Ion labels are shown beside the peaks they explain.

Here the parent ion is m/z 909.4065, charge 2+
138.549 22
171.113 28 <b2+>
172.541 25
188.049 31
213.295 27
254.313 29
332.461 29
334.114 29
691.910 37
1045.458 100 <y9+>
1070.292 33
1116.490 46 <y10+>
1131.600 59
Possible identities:
* GLVTESDAGYFSEDAEK (confidence 60%)
* none of these (confidence 40%)
Observed mass: 1816.798 Da

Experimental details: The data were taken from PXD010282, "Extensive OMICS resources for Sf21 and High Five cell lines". Organisms in this study: Spodoptera frugiperda and Trichoplusia ni. Sample conditions: strain: High Five; material: cells; extract: tryptic peptides, high pH reversed-phase prefractionated; method: MaxQuant Andromeda peak list, HCD FTMS. Digestion enzyme: trypsin. Multiply charged fragments may be listed at their singly charged m/z, since the data were charge-deconvoluted.